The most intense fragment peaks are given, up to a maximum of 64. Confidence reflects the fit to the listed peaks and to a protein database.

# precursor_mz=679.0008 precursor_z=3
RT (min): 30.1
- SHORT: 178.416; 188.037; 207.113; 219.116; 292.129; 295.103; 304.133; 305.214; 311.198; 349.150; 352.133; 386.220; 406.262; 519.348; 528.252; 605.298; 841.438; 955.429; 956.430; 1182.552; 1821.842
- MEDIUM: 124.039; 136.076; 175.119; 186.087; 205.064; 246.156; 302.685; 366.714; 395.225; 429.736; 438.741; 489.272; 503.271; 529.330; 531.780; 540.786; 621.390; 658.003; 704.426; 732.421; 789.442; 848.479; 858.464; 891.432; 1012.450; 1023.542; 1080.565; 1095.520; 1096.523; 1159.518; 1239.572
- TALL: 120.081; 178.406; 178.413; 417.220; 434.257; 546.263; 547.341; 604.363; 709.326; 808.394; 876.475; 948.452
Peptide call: (tmtpro)-ELGQGSFGM(ox)VYEGNAR (prob. 0.99)
Calculated mass: 2033.9801 Da
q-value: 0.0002
Source protein: Insulin receptor (INSR, P06213)
Taxon: Homo sapiens
Measured neutral mass: 2033.981 Da
Order not fixed by the main ion series: G13-N14
Peaks accounted for: [(120.081, "imm(F)"), (136.076, "imm(Y)"), (175.119, "y1"), (186.087, "internal-GQ"), (205.064, "internal-GM(ox)"), (246.156, "y2"), (292.129, "internal-GSF"), (304.133, "internal-GM(ox)V"), (305.214, "intact tag"), (349.150, "internal-GSFG"), (352.133, "internal-FGM(ox)"), (406.262, "a1"), (417.220, "y4"), (434.257, "b1"), (519.348, "a2"), (528.252, "y5-H2O"), (529.330, "b2-H2O"), (546.263, "y5"), (547.341, "b2"), (604.363, "b3"), (704.426, "a4"), (709.326, "y6"), (732.421, "b4"), (789.442, "b5"), (808.394, "y7"), (848.479, "a6"), (858.464, "b6-H2O"), (876.475, "b6"), (891.432, "y8-CH4SO"), (948.452, "y9-CH4SO"), (955.429, "y8"), (956.430, "y8 M+1"), (1012.450, "y9"), (1023.542, "b7"), (1080.565, "b8"), (1095.520, "y10-CH4SO"), (1096.523, "y10-CH4SO M+1"), (1159.518, "y10"), (1182.552, "y11-CH4SO"), (1239.572, "y12-CH4SO")]

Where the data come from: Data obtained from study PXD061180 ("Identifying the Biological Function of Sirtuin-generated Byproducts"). Material from Homo sapiens was analysed. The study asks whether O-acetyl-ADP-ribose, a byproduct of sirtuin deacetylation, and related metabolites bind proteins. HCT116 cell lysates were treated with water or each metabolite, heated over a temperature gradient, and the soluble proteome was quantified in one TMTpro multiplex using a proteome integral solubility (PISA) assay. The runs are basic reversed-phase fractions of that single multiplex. Experimental condition: strain: HCT116; material: cell lysate; extract: soluble fraction after 48-58 °C heat gradient; multiplexed treatments: water control, O-acetyl-ADP-ribose, ADP-ribose, nicotinamide, NAD, AMP (1 mM each). Digestion enzyme: trypsin. Instrument = Orbitrap Fusion Lumos; fragmentation = HCD.